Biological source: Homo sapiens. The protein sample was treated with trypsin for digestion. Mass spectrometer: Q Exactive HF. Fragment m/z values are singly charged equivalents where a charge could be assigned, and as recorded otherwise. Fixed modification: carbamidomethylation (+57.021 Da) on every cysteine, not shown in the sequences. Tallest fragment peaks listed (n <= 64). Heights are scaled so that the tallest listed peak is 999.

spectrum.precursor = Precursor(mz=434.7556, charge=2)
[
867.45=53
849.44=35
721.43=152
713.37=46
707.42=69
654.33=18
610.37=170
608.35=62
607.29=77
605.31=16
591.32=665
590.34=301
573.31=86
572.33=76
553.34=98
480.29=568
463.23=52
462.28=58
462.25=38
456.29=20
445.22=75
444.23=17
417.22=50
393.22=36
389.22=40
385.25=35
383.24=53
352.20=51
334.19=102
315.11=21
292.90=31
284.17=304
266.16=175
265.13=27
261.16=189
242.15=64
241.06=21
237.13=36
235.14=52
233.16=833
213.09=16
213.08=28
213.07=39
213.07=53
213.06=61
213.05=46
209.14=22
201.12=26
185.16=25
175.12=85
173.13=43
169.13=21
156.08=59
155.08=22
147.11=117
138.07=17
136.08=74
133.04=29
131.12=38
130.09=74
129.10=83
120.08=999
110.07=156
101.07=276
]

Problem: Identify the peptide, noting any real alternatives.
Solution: FLQPVHK
Confidence in the match: 99%

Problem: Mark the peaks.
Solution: 147.11 -> y1 | 284.17 -> y2 | 383.24 -> y3 | 480.29 -> y4 | 608.35 -> y5 | 721.43 -> y6 | 261.16 -> b2 | 389.22 -> b3 | 129.10 -> y1-H2O | 130.09 -> y1-NH3 | 266.16 -> y2-H2O | 462.28 -> y4-H2O | 591.32 -> y5-NH3 | 233.16 -> a2 | 209.14 -> int(VH-CO) | 237.13 -> int(VH) | 242.15 -> int(LQ) | 334.19 -> int(PVH) | 462.25 -> int(QPVH) | 101.07 -> imm Q | 110.07 -> imm H | 120.08 -> imm F

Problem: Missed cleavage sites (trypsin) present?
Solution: None.

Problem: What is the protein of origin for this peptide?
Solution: Protein transport protein Sec23B (SEC23B, Q15437), residues 231 to 237.

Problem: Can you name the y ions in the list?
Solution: y1, y2, y3, y4, y5 and y6.

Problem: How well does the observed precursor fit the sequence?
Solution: m/z calculated: 434.7556. Resulting error: 0.0 ppm.